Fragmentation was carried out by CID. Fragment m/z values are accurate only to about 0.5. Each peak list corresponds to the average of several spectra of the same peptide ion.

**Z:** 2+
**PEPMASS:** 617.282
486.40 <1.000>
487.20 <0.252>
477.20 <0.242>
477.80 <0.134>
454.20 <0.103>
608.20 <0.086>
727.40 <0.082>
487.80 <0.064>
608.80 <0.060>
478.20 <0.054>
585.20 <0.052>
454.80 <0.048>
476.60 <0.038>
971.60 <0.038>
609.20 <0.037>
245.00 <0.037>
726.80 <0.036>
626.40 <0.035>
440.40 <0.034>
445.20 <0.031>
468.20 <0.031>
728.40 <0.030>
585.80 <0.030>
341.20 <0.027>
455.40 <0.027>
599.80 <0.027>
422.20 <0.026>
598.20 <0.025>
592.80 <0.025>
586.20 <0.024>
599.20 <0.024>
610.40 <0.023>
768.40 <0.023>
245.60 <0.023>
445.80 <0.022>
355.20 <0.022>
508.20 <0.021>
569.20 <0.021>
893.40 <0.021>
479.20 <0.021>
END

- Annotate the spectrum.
  245.00  b2-H2O
341.20  y3
422.20  y4-H2O
440.40  y4
477.20  y9-H2O++
486.40  y9++
569.20  y5
626.40  y6
727.40  y7
728.40  y7 iso1
893.40  b8
971.60  y9

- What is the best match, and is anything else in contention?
  FDPM(+15.99)TGEVHGK
Confidence in the match: almost certain, 99%